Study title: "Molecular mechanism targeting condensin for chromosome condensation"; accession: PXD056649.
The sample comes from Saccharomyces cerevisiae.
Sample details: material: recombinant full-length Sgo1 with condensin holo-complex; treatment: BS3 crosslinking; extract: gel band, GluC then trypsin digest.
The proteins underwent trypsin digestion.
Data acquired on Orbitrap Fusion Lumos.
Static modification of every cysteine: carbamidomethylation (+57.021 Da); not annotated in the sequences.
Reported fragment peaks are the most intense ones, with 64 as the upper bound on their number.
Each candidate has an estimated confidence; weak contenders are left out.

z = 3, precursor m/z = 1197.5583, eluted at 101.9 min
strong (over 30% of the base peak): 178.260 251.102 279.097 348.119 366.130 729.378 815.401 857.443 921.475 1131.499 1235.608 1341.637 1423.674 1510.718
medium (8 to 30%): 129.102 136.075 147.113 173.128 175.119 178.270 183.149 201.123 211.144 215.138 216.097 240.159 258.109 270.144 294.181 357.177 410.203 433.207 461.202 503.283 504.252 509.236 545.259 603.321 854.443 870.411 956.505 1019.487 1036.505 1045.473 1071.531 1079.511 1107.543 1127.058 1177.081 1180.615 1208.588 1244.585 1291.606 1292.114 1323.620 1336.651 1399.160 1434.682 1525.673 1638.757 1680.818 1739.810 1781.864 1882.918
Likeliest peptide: DYSLSSAADVNDTTLANLTLSDDHDVGAPEEQVK
Confidence in the match: 90%
Other possibilities: none
PTMs: none
Precursor error: -0.4 ppm
Matched intensity: 41%
Backbone bonds with an ion: 16 of 33
Protein: SNF1 protein kinase subunit beta-1 (SIP1, P32578)
Protein positions: 97-130
Observed mass: 3589.653 Da
Peak labels: y6 (729.378) | b3-H2O (348.119) | b3 (366.130) | b2 (279.097) | a2 (251.102) | y8 (857.443) | y24^2+ isotope (1292.114) | y19^2+ (1019.487) | b4-H2O (461.202) | y16 (1739.810) | y12 (1323.620) | imm(Y) (136.075) | y9 (956.505) | y14 (1525.673) | y11 (1208.588) | y1-H2O (129.102) | y4 (503.283) | y22^2+ (1177.081) | y16^2+ (870.411) | internal AAD (258.109) | y1 (147.113) | internal EQV (357.177) | y10 (1071.531) | y15 (1638.757) | y24^2+ (1291.606)